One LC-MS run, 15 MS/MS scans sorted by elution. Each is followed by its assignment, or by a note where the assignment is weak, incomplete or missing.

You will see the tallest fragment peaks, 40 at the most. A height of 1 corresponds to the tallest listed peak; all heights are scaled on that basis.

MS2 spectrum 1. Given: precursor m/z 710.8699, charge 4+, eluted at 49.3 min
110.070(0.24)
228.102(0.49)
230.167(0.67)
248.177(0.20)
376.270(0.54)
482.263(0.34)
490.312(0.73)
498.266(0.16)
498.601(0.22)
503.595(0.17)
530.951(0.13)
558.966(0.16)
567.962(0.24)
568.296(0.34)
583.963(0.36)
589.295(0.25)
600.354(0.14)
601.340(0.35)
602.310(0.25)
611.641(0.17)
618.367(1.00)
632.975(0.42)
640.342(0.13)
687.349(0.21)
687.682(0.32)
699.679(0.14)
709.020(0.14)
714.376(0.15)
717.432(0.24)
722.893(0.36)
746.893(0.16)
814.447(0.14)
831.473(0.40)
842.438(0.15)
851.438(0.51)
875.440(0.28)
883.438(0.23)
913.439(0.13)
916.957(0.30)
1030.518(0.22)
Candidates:
  (+229.16)-GRMSMK(+229.16)EVDEQM(+15.99)LNVQNK(+229.16) (leaning, 70%)
  (+229.16)-GRMSM(+15.99)K(+229.16)EVDEQMLNVQNK(+229.16) (doubtful, 10%)
  (+229.16)-GRM(+15.99)SMK(+229.16)EVDEQMLNVQNK(+229.16) (doubtful, 5%)
Fragment ions for the first candidate:
110.070(0.24) = ?
228.102(0.49) = ?
230.167(0.67) = whole tag
248.177(0.20) = ?
376.270(0.54) = y1
482.263(0.34) = ?
490.312(0.73) = y2
498.266(0.16) = b9^3
498.601(0.22) = b9^3 iso1
503.595(0.17) = ?
530.951(0.13) = ?
558.966(0.16) = ?
567.962(0.24) = ?
568.296(0.34) = ?
583.963(0.36) = b11^3
589.295(0.25) = ?
600.354(0.14) = y3-H2O
601.340(0.35) = y3-NH3
602.310(0.25) = ?
611.641(0.17) = ?
618.367(1.00) = y3
632.975(0.42) = b12^3
640.342(0.13) = ?
687.349(0.21) = ?
687.682(0.32) = ?
699.679(0.14) = ?
709.020(0.14) = ?
714.376(0.15) = ?
717.432(0.24) = y4
722.893(0.36) = ?
746.893(0.16) = b9^2
814.447(0.14) = y5-NH3
831.473(0.40) = y5
842.438(0.15) = ?
851.438(0.51) = ?
875.440(0.28) = b11^2
883.438(0.23) = ?
913.439(0.13) = ?
916.957(0.30) = ?
1030.518(0.22) = ?

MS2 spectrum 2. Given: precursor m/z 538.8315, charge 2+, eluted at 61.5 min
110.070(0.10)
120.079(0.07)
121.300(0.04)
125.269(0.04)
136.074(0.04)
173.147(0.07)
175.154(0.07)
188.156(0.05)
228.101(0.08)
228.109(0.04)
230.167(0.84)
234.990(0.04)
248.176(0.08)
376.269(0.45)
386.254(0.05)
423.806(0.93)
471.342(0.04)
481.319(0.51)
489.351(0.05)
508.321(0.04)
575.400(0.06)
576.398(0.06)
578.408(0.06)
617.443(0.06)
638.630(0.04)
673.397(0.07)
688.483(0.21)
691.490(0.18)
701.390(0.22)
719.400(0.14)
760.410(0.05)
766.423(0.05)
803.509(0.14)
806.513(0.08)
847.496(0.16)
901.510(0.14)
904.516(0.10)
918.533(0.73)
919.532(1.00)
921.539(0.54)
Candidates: not identified

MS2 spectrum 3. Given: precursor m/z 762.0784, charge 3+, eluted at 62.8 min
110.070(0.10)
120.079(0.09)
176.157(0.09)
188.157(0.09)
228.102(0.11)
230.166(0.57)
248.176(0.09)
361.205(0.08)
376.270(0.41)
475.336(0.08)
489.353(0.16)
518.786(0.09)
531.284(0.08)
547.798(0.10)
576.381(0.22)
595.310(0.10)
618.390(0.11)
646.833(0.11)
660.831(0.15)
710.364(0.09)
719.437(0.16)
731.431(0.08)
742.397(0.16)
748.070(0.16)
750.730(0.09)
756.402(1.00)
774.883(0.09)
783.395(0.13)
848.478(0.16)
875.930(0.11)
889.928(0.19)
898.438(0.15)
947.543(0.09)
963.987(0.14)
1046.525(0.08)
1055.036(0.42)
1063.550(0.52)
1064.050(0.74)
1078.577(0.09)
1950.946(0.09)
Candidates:
  (+229.16)-MIREYRQMVETELK(+229.16) (confident, 99%)
Mods: a TMT 6/10/11-plex tag on the N-terminus and a TMT 6/10/11-plex tag on K14 | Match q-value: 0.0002
Fragment ions:
110.070(0.10) = ?
120.079(0.09) = ?
176.157(0.09) = ?
188.157(0.09) = ?
228.102(0.11) = ?
230.166(0.57) = whole tag
248.176(0.09) = ?
361.205(0.08) = b1
376.270(0.41) = y1
475.336(0.08) = ?
489.353(0.16) = y2
518.786(0.09) = ?
531.284(0.08) = b6-NH3^2
547.798(0.10) = ?
576.381(0.22) = ?
595.310(0.10) = b7-NH3^2
618.390(0.11) = y3
646.833(0.11) = ?
660.831(0.15) = b8-NH3^2
710.364(0.09) = b9-NH3^2
719.437(0.16) = y4
731.431(0.08) = ?
742.397(0.16) = b4-NH3
748.070(0.16) = ?
750.730(0.09) = ?
756.402(1.00) = prec-NH3^3
774.883(0.09) = b10-NH3^2
783.395(0.13) = b10^2
848.478(0.16) = y5
875.930(0.11) = ?
889.928(0.19) = b12-NH3^2
898.438(0.15) = b12^2
947.543(0.09) = y6
963.987(0.14) = ?
1046.525(0.08) = ?
1055.036(0.42) = ?
1063.550(0.52) = ?
1064.050(0.74) = ?
1078.577(0.09) = b6
1950.946(0.09) = ?

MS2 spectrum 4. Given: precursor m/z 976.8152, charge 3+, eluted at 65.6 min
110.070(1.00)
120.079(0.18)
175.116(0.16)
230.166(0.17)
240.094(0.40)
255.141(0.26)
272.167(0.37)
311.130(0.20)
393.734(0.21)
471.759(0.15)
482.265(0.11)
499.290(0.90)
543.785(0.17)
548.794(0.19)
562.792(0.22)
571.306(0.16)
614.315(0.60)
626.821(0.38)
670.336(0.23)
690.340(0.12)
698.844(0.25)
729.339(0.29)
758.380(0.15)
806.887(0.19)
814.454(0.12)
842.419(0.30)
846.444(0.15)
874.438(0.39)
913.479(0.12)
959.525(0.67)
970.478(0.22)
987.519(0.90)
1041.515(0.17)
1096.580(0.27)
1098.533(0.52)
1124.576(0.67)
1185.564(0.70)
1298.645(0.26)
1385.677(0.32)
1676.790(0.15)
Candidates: none found

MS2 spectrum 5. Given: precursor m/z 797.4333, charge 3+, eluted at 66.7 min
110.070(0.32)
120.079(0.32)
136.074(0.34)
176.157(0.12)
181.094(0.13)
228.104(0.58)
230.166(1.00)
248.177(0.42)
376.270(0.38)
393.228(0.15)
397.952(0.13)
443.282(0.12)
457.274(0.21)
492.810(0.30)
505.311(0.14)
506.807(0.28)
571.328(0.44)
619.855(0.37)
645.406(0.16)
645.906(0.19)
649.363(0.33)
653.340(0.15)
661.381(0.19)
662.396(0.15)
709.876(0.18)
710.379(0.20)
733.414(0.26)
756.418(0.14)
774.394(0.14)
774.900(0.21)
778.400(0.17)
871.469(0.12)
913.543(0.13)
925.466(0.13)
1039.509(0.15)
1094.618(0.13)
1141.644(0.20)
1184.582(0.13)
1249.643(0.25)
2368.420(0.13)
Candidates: unknown

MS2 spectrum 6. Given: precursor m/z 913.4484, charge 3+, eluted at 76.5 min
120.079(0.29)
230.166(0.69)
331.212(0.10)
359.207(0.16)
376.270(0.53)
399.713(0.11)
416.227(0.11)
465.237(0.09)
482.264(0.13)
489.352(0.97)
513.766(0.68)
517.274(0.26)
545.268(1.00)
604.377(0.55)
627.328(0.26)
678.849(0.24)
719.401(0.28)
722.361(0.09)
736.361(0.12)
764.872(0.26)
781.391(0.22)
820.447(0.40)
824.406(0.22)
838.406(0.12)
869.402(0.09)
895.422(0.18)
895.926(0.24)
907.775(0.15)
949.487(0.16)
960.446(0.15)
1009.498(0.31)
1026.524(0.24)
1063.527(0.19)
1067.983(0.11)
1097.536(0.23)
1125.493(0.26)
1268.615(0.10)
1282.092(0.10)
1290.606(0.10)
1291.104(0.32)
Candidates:
  (+229.16)-EGEPRIDINMSGFNETDDLK(+229.16) (confident, 99%)
Mods: a TMT 6/10/11-plex tag on the N-terminus and a TMT 6/10/11-plex tag on K20 | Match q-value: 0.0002
Fragment ions:
120.079(0.29) = imm F
230.166(0.69) = whole tag
331.212(0.10) = a1
359.207(0.16) = b1
376.270(0.53) = y1
399.713(0.11) = b5^2
416.227(0.11) = b2
465.237(0.09) = ?
482.264(0.13) = internal-PRID
489.352(0.97) = y2
513.766(0.68) = b7^2
517.274(0.26) = a3
545.268(1.00) = b3
604.377(0.55) = y3
627.328(0.26) = b9^2
678.849(0.24) = ?
719.401(0.28) = y4
722.361(0.09) = ?
736.361(0.12) = b11^2
764.872(0.26) = b12^2
781.391(0.22) = b5-NH3
820.447(0.40) = y5
824.406(0.22) = ?
838.406(0.12) = b13^2
869.402(0.09) = ?
895.422(0.18) = b14^2
895.926(0.24) = b14^2 iso1
907.775(0.15) = prec-NH3^3
949.487(0.16) = y6
960.446(0.15) = ?
1009.498(0.31) = b7-NH3
1026.524(0.24) = b7
1063.527(0.19) = y7
1067.983(0.11) = b17^2
1097.536(0.23) = y17^2
1125.493(0.26) = b18^2
1268.615(0.10) = ?
1282.092(0.10) = ?
1290.606(0.10) = ?
1291.104(0.32) = ?

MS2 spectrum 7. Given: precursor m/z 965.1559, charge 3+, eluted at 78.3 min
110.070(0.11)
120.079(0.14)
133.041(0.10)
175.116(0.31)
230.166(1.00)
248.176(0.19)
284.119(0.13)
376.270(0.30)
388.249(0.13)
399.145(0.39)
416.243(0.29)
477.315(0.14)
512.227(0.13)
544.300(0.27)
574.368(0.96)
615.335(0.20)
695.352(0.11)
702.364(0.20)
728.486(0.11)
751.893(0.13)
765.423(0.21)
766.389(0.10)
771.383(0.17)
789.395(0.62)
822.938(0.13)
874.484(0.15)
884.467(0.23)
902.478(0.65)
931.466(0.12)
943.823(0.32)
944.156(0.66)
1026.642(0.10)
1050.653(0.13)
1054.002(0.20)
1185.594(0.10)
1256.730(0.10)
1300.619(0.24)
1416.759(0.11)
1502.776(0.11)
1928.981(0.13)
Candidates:
  (+229.16)-WQASSLPADDLC(+57.02)TENAIM(+15.99)LK(+229.16)R (fairly confident, 90%)
Mods: a TMT 6/10/11-plex tag on the N-terminus, carbamidomethylation on C12, oxidation on M18 and a TMT 6/10/11-plex tag on K20 | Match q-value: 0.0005
Fragment ions:
110.070(0.11) = ?
120.079(0.14) = ?
133.041(0.10) = imm C(cam)
175.116(0.31) = y1
230.166(1.00) = whole tag
248.176(0.19) = ?
284.119(0.13) = internal-PAD
376.270(0.30) = ?
388.249(0.13) = a1
399.145(0.39) = internal-PADD
416.243(0.29) = b1
477.315(0.14) = ?
512.227(0.13) = internal-PADDL
544.300(0.27) = b2
574.368(0.96) = ?
615.335(0.20) = b3
695.352(0.11) = ?
702.364(0.20) = b4
728.486(0.11) = y4-CH4SO
751.893(0.13) = ?
765.423(0.21) = ?
766.389(0.10) = ?
771.383(0.17) = b5-H2O
789.395(0.62) = b5
822.938(0.13) = ?
874.484(0.15) = a6
884.467(0.23) = b6-H2O
902.478(0.65) = b6
931.466(0.12) = ?
943.823(0.32) = prec-CH4SO^3
944.156(0.66) = prec-CH4SO^3 iso1
1026.642(0.10) = y7-CH4SO
1050.653(0.13) = ?
1054.002(0.20) = ?
1185.594(0.10) = b9
1256.730(0.10) = y9-CH4SO
1300.619(0.24) = b10
1416.759(0.11) = y10-CH4SO
1502.776(0.11) = ?
1928.981(0.13) = ?

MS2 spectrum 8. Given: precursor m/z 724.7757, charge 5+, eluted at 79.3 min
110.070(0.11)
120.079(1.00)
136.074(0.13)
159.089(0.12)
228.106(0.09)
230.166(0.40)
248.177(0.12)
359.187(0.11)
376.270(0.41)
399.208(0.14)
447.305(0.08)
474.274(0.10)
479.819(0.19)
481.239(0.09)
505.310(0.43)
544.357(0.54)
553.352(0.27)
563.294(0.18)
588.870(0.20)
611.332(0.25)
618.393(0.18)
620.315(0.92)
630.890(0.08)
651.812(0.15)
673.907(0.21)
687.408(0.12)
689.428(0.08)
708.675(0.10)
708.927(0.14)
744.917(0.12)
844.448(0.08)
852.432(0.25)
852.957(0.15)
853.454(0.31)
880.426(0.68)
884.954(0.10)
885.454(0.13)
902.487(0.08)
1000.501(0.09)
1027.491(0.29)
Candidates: no confident match

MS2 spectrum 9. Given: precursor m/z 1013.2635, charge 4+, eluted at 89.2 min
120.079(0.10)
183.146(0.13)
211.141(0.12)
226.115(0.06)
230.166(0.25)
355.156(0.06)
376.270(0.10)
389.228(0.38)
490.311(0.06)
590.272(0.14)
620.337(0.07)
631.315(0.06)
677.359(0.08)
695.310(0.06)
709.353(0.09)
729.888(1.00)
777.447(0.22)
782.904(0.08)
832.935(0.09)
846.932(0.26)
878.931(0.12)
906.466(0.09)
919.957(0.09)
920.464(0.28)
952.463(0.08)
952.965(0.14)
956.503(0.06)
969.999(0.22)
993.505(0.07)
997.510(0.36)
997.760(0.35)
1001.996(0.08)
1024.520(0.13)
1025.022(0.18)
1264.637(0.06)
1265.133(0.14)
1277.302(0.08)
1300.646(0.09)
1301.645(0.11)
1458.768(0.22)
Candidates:
  (+229.16)-SSSGM(+15.99)PIRIENPNQFVPLYTDPQEVLDMRNK(+229.16) (fairly confident, 90%)
Mods: a TMT 6/10/11-plex tag on the N-terminus, oxidation on M5 and a TMT 6/10/11-plex tag on K31 | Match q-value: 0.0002
Fragment ions:
120.079(0.10) = imm F
183.146(0.13) = internal-PI-CO
211.141(0.12) = internal-PI
226.115(0.06) = internal-PQ
230.166(0.25) = whole tag
355.156(0.06) = internal-PQE
376.270(0.10) = y1
389.228(0.38) = y4^2
490.311(0.06) = y2
590.272(0.14) = internal-PLYTD
620.337(0.07) = ?
631.315(0.06) = b5-CH4SO
677.359(0.08) = ?
695.310(0.06) = b5
709.353(0.09) = b11^2
729.888(1.00) = y10^2
777.447(0.22) = y4
782.904(0.08) = ?
832.935(0.09) = ?
846.932(0.26) = ?
878.931(0.12) = b14^2
906.466(0.09) = ?
919.957(0.09) = ?
920.464(0.28) = ?
952.463(0.08) = b15^2
952.965(0.14) = b15^2 iso1
956.503(0.06) = ?
969.999(0.22) = ?
993.505(0.07) = ?
997.510(0.36) = ?
997.760(0.35) = ?
1001.996(0.08) = b16^2
1024.520(0.13) = y15^2
1025.022(0.18) = y15^2 iso1
1264.637(0.06) = ?
1265.133(0.14) = ?
1277.302(0.08) = ?
1300.646(0.09) = ?
1301.645(0.11) = ?
1458.768(0.22) = y10

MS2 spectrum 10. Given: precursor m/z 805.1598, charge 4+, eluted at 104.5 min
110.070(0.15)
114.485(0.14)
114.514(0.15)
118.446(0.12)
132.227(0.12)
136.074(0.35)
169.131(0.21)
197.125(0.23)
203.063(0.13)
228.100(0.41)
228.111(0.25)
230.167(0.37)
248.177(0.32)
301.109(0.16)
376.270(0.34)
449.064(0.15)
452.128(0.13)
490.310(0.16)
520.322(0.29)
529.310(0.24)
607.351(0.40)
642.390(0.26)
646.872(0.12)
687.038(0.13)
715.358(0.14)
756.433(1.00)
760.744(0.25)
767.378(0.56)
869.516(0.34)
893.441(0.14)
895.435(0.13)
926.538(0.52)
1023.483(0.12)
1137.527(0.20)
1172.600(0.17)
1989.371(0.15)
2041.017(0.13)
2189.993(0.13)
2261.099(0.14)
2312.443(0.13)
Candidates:
  (+229.16)-LGELNIGMDSLGNEVPVLNQQC(+57.02)SGSK(+229.16) (fairly confident, 90%)
Mods: a TMT 6/10/11-plex tag on the N-terminus, carbamidomethylation on C22 and a TMT 6/10/11-plex tag on K26 | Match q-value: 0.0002
Fragment ions:
110.070(0.15) = ?
114.485(0.14) = ?
114.514(0.15) = ?
118.446(0.12) = ?
132.227(0.12) = ?
136.074(0.35) = ?
169.131(0.21) = internal-VP-CO
197.125(0.23) = internal-VP
203.063(0.13) = internal-DS
228.100(0.41) = ?
228.111(0.25) = ?
230.167(0.37) = whole tag
248.177(0.32) = ?
301.109(0.16) = internal-GNE
376.270(0.34) = y1
449.064(0.15) = ?
452.128(0.13) = ?
490.310(0.16) = ?
520.322(0.29) = y3
529.310(0.24) = b3
607.351(0.40) = y4
642.390(0.26) = b4
646.872(0.12) = ?
687.038(0.13) = ?
715.358(0.14) = y11-NH3^2
756.433(1.00) = b5
760.744(0.25) = ?
767.378(0.56) = y5
869.516(0.34) = b6
893.441(0.14) = ?
895.435(0.13) = y6
926.538(0.52) = b7
1023.483(0.12) = y7
1137.527(0.20) = y8
1172.600(0.17) = b9
1989.371(0.15) = ?
2041.017(0.13) = ?
2189.993(0.13) = ?
2261.099(0.14) = ?
2312.443(0.13) = ?

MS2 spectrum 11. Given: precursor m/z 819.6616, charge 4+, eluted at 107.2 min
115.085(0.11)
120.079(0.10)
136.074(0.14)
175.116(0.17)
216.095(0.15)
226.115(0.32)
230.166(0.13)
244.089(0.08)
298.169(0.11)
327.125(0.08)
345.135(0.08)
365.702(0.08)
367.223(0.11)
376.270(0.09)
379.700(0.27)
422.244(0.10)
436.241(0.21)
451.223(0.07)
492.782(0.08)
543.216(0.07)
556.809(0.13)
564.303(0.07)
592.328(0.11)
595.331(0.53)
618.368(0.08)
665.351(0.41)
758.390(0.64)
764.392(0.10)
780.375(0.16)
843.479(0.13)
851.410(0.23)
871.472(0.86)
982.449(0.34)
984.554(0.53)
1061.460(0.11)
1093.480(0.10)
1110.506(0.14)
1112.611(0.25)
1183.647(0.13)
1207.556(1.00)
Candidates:
  (+229.16)-HLDYLIQATNETNVNIPQMADTLFER (confident, 99%)
Mods: a TMT 6/10/11-plex tag on the N-terminus | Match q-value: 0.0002
Fragment ions:
115.085(0.11) = ?
120.079(0.10) = imm F
136.074(0.14) = imm Y
175.116(0.17) = y1
216.095(0.15) = internal-TN
226.115(0.32) = y3^2
230.166(0.13) = whole tag
244.089(0.08) = internal-NE
298.169(0.11) = b3^2
327.125(0.08) = internal-TNE-H2O
345.135(0.08) = internal-TNE
365.702(0.08) = ?
367.223(0.11) = b1
376.270(0.09) = ?
379.700(0.27) = b4^2
422.244(0.10) = ?
436.241(0.21) = b5^2
451.223(0.07) = y3
492.782(0.08) = b6^2
543.216(0.07) = internal-PQMAD
556.809(0.13) = b7^2
564.303(0.07) = y4
592.328(0.11) = b8^2
595.331(0.53) = b3
618.368(0.08) = ?
665.351(0.41) = y5
758.390(0.64) = b4
764.392(0.10) = b11^2
780.375(0.16) = y6
843.479(0.13) = a5
851.410(0.23) = y7
871.472(0.86) = b5
982.449(0.34) = y8
984.554(0.53) = b6
1061.460(0.11) = ?
1093.480(0.10) = y9-NH3
1110.506(0.14) = y9
1112.611(0.25) = b7
1183.647(0.13) = b8
1207.556(1.00) = y10

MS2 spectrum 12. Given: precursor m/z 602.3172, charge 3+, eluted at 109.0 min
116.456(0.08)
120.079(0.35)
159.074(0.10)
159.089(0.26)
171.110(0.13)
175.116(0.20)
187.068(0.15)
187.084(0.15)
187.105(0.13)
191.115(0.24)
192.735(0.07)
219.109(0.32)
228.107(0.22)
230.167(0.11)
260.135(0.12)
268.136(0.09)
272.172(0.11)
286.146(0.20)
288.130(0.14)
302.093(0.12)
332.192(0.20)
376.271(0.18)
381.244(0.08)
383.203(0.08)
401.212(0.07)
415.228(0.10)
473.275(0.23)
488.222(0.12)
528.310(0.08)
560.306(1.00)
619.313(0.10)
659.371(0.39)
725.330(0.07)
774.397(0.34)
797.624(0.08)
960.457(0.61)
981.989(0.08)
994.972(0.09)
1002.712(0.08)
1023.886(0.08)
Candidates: unassigned

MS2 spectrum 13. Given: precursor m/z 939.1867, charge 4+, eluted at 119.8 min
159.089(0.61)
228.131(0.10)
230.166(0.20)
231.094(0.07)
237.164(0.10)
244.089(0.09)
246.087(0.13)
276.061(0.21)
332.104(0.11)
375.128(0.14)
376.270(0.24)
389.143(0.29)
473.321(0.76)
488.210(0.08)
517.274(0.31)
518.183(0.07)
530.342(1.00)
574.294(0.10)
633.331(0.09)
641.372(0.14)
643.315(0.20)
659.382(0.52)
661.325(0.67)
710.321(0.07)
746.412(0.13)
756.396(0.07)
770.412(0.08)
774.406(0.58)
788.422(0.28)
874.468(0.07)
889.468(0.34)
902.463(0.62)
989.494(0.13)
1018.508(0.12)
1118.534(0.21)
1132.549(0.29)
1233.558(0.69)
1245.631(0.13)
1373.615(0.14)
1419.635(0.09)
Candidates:
  (+229.16)-ATDGSLQSEDWTLNMEIC(+57.02)DIINETEEGPK(+229.16) (confident, 99%)
Mods: a TMT 6/10/11-plex tag on the N-terminus, carbamidomethylation on C18 and a TMT 6/10/11-plex tag on K29 | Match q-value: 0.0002
Fragment ions:
159.089(0.61) = imm W
228.131(0.10) = internal-LN
230.166(0.20) = whole tag
231.094(0.07) = internal-ET
237.164(0.10) = y2^2
244.089(0.09) = internal-NE
246.087(0.13) = internal-NM
276.061(0.21) = internal-C(+57.02)D
332.104(0.11) = internal-SED
375.128(0.14) = internal-NME
376.270(0.24) = y1
389.143(0.29) = internal-IC(+57.02)D
473.321(0.76) = y2
488.210(0.08) = internal-LNME
517.274(0.31) = b3
518.183(0.07) = internal-SEDW
530.342(1.00) = y3
574.294(0.10) = b4
633.331(0.09) = a5
641.372(0.14) = y4-H2O
643.315(0.20) = b5-H2O
659.382(0.52) = y4
661.325(0.67) = b5
710.321(0.07) = ?
746.412(0.13) = a6
756.396(0.07) = b6-H2O
770.412(0.08) = y5-H2O
774.406(0.58) = b6
788.422(0.28) = y5
874.468(0.07) = a7
889.468(0.34) = y6
902.463(0.62) = b7
989.494(0.13) = b8
1018.508(0.12) = y7
1118.534(0.21) = b9
1132.549(0.29) = y8
1233.558(0.69) = b10
1245.631(0.13) = y9
1373.615(0.14) = ?
1419.635(0.09) = b11

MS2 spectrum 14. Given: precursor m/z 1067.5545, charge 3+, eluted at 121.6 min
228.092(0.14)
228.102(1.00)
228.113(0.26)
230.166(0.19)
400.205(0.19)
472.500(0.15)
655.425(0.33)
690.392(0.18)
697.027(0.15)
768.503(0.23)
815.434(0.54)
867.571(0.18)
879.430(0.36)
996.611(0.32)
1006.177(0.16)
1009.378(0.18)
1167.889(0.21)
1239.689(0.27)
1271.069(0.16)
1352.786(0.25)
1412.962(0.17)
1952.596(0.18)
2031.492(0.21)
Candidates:
  (+229.16)-LLQALVEENIISPMEDSPIPDM(+15.99)SGK(+229.16) (tentative, 60%)
Fragment ions:
228.092(0.14) = ?
228.102(1.00) = ?
228.113(0.26) = ?
230.166(0.19) = whole tag
400.205(0.19) = ?
472.500(0.15) = ?
655.425(0.33) = b4
690.392(0.18) = ?
697.027(0.15) = ?
768.503(0.23) = b5
815.434(0.54) = y6-CH4SO
867.571(0.18) = b6
879.430(0.36) = y6
996.611(0.32) = b7
1006.177(0.16) = ?
1009.378(0.18) = ?
1167.889(0.21) = ?
1239.689(0.27) = b9
1271.069(0.16) = ?
1352.786(0.25) = b10
1412.962(0.17) = ?
1952.596(0.18) = ?
2031.492(0.21) = ?

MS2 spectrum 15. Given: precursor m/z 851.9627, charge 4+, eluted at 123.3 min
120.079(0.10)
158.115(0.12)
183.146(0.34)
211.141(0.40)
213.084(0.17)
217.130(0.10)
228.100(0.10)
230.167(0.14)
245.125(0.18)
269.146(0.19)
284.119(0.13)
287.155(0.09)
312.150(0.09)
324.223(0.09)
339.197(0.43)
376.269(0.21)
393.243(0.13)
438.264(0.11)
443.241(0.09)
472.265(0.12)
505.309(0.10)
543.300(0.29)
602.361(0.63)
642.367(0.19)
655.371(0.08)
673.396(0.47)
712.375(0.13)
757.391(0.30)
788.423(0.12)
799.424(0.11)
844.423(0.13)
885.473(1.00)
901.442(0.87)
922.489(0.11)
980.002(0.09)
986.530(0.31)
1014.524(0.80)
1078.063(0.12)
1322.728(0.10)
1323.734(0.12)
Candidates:
  (+229.16)-GGQAVDSGIPLLSVSDPFIPLQVPDAPEK(+229.16) (confident, 99%)
Mods: a TMT 6/10/11-plex tag on the N-terminus and a TMT 6/10/11-plex tag on K29 | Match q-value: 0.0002
Fragment ions:
120.079(0.10) = imm F
158.115(0.12) = ?
183.146(0.34) = internal-IP-CO
211.141(0.40) = internal-IP
213.084(0.17) = internal-DP
217.130(0.10) = internal-PF-CO
228.100(0.10) = ?
230.167(0.14) = whole tag
245.125(0.18) = internal-PF
269.146(0.19) = ?
284.119(0.13) = internal-PDA
287.155(0.09) = ?
312.150(0.09) = internal-VPD
324.223(0.09) = internal-IPL
339.197(0.43) = internal-PLQ
376.269(0.21) = y1
393.243(0.13) = ?
438.264(0.11) = internal-PLQV
443.241(0.09) = y6^2
472.265(0.12) = b3
505.309(0.10) = y2
543.300(0.29) = b4
602.361(0.63) = y3
642.367(0.19) = b5
655.371(0.08) = ?
673.396(0.47) = y4
712.375(0.13) = ?
757.391(0.30) = b6
788.423(0.12) = y5
799.424(0.11) = ?
844.423(0.13) = b7
885.473(1.00) = y6
901.442(0.87) = b8
922.489(0.11) = ?
980.002(0.09) = ?
986.530(0.31) = a9
1014.524(0.80) = b9
1078.063(0.12) = ?
1322.728(0.10) = y10
1323.734(0.12) = y10 iso1

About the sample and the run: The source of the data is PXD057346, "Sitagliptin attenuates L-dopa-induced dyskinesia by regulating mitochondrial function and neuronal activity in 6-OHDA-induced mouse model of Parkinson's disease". Taxonomy: Mus musculus. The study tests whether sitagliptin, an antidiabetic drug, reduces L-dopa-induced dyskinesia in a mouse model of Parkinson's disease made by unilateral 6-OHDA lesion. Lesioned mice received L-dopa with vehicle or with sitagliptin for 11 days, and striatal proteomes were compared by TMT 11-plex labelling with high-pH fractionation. Sample details: run type: fraction series; material: striatum; mixed conditions: vehicle + L-dopa and sitagliptin + L-dopa; fraction: fraction 07. The peptides result from digestion with trypsin. The peptide ions were fragmented by HCD; the mass spectrometer was Orbitrap Exploris 240.